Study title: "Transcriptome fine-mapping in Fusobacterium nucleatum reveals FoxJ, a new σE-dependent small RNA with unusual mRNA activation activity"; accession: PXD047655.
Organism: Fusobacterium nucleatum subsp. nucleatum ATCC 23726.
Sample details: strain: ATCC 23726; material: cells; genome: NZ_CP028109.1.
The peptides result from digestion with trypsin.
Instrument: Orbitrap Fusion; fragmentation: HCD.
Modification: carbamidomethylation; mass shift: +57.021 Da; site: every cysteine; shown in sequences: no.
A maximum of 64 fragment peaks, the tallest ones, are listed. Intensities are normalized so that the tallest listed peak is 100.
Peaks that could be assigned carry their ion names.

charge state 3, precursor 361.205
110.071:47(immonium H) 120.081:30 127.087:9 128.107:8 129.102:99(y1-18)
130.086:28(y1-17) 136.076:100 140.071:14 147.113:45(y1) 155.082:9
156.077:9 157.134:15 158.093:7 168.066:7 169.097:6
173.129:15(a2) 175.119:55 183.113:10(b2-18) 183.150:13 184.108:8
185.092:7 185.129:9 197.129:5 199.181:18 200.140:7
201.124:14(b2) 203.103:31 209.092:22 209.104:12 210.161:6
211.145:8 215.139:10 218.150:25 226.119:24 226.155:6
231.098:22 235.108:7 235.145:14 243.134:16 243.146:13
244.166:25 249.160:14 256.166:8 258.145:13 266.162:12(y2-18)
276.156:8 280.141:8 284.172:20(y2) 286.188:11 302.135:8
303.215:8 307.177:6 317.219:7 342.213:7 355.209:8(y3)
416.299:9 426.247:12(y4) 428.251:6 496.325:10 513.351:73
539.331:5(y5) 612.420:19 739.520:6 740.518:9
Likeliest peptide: VTEAAALAAHK (99%)
Formula: C47H80N14O15
Share of listed intensity explained: 28%
Bond coverage: 6 of 10
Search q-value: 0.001
Order not fixed by the main ion series: V1-T2, E3-A6